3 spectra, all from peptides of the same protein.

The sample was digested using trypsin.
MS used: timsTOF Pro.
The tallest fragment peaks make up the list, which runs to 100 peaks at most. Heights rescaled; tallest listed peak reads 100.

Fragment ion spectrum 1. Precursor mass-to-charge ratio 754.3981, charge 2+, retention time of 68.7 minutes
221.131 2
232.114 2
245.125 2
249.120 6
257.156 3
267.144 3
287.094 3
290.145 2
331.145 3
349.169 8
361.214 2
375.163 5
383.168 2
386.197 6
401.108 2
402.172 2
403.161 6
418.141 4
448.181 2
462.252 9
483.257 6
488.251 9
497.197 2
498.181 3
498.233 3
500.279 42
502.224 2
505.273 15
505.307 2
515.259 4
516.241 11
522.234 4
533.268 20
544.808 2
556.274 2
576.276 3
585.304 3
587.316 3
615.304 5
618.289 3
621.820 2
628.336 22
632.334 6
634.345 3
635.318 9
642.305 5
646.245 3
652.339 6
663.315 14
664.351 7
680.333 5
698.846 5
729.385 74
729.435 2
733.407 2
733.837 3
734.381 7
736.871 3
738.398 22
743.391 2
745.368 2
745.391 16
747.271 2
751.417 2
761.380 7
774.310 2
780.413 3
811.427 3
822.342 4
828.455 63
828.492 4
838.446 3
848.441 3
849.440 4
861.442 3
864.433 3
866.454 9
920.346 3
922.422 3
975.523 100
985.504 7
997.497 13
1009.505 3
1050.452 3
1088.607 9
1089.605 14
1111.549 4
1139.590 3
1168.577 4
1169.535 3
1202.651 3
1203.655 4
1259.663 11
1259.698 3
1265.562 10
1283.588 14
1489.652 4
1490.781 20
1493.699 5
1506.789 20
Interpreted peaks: y8 = 975.523, y6 = 729.385, y7 = 828.455, y4 = 500.279, y5 = 628.336, b5 = 533.268, precursor-H2O²⁺ = 745.391, a5 = 505.273, b6-NH3 = 663.315, b5-NH3 = 516.241, y11 = 1259.663, y9 = 1088.607, b7-H2O = 761.380, y4-NH3 = 483.257, b2 = 249.120, a6 = 652.339, b4-NH3 = 403.161, y3-NH3 = 386.197, b6 = 680.333, b5-H2O = 515.259, y10 isotope = 1203.655, y7-NH3 = 811.427, y10 = 1202.651, b4-H2O = 402.172, y9²⁺ = 544.808, y2 = 290.145, a2 = 221.131, y11-NH3²⁺ = 621.820
Best candidate: FTGNLFVTQPLDR
Estimated probability: 0.99

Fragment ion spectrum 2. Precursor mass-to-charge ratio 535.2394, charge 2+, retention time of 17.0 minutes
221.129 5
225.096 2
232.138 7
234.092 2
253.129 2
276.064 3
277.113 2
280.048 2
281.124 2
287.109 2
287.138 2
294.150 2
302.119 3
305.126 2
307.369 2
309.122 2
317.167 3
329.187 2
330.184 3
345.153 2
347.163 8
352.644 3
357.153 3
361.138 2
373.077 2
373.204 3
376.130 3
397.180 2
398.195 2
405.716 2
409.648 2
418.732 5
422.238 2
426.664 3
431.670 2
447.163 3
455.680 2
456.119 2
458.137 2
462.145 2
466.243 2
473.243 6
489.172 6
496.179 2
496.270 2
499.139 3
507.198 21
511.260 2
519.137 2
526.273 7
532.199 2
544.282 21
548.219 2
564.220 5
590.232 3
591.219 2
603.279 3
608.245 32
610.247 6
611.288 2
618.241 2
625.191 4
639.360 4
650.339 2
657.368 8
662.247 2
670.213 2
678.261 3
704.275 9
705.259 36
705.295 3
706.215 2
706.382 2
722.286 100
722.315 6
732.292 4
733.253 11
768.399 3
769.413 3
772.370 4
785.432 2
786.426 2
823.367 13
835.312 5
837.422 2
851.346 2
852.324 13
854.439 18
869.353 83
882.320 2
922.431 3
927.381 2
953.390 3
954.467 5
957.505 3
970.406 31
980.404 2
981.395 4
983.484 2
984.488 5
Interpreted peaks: y6 = 722.286, y7 = 869.353, y6-NH3 = 705.259, y5 = 608.245, y8 = 970.406, y4 = 507.198, y7-NH3 = 852.324, y6-H2O = 704.275, y3 = 347.163, y2 = 232.138, y7-NH3²⁺ = 426.664, y5-H2O = 590.232, NTC(cam) internal = 376.130, y8-NH3 = 953.390, b3-H2O = 330.184, y6-H2O²⁺ = 352.644, b6-H2O = 705.295, C(cam)D internal = 276.064, y7-H2O = 851.346, y5-NH3 = 591.219
Best candidate: VTFNTC(cam)DGR
Estimated probability: 0.99

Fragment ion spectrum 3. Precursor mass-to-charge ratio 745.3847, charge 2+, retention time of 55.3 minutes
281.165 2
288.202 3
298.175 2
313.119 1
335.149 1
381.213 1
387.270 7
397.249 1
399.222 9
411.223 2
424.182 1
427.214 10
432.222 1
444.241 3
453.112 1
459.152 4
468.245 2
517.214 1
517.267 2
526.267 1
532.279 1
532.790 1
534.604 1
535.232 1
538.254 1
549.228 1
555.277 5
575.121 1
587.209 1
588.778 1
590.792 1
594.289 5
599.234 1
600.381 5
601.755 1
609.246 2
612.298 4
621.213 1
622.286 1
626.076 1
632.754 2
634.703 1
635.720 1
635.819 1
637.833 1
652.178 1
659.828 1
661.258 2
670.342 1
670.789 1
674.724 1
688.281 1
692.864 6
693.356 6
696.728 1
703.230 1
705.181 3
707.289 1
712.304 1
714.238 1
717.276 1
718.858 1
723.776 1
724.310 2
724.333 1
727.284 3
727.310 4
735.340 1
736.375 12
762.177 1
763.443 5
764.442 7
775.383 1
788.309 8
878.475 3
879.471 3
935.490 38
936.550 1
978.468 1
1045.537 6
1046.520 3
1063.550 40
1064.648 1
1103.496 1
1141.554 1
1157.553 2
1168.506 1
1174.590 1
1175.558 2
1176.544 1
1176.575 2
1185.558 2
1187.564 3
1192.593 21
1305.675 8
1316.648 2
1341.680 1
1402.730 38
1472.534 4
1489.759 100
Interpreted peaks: precursor = 1489.759, y9 = 1063.550, y12 = 1402.730, y8 = 935.490, y10 = 1192.593, precursor-H2O²⁺ = 736.375, b4 = 427.214, a4 = 399.222, y11 = 1305.675, y3 = 387.270, y9-H2O = 1045.537, y12-H2O²⁺ = 692.864, y12-NH3²⁺ = 693.356, y6 = 763.443, y5 = 600.381, b5 = 555.277, b6-H2O = 594.289, b6 = 612.298, y7 isotope = 879.471, y7 = 878.475, y9-NH3 = 1046.520, y2 = 288.202, b3 = 298.175, y8²⁺ = 468.245, y10-NH3 = 1175.558, y10-H2O = 1174.590, b10 = 1103.496, y9²⁺ = 532.279, b5-NH3 = 538.254
Best candidate: SPLEQGDYNVVLR
Estimated probability: 0.99

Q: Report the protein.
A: Cadherin-1 (LOC113106334, A0A6P6PS88, Carassius auratus).

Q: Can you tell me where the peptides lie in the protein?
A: VTFNTCDGR (56-64), FTGNLFVTQPLDR (217-229), SPLEQGDYNVVLR (664-676).

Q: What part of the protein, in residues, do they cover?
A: The sequence coverage is 35 of 887 residues, equal to 4%.